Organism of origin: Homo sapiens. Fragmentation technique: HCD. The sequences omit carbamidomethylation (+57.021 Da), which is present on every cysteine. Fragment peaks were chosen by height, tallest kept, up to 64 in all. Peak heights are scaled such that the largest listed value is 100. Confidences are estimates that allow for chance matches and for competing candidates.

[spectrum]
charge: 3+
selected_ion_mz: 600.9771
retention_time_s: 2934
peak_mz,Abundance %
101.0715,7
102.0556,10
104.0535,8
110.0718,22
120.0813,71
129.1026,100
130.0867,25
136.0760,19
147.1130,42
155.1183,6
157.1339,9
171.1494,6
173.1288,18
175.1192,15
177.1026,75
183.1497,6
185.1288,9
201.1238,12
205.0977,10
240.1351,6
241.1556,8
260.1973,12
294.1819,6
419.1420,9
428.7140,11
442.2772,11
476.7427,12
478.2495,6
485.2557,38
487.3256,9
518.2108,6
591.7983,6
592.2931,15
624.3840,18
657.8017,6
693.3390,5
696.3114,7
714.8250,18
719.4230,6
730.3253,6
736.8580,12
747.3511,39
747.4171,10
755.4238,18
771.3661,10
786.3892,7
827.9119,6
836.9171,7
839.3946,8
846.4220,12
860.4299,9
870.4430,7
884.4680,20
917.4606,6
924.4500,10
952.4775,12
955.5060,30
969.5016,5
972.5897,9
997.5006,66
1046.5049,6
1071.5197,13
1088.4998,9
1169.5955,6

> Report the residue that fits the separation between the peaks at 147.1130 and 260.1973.
The interval measures 113.0843 and matches leucine or isoleucine (L/I), residue mass 113.0841.

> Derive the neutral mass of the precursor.
The value is 1799.909 Da, the product of (m/z − 1.00728) and 3.

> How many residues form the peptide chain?
16 residues in total.

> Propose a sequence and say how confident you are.
KTVSSEDVAEMHNILK 99%

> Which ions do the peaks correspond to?
Imm-E 102.0556; Imm-M 104.0535; Imm-H 110.0718; y1-H2O 129.1026; y1-NH3 130.0867; y1 147.1130; y2 260.1973; SSED internal 419.1420; y4 487.3256; y5 624.3840; b12++ 657.8017; y12++ 693.3390; b13++ 714.8250; b7-NH3 730.3253; y13++ 736.8580; b7 747.3511; y6 755.4238; b14++ 771.3661; y14++ 786.3892; b15++ 827.9119; y15++ 836.9171; b8 846.4220; y7 884.4680; b9 917.4606; y8 955.5060; b10 1046.5049; y10 1169.5955

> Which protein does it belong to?
Phosphatidylinositol 5-phosphate 4-kinase type-2 beta (PIP4K2B, P78356), residues 150 to 165.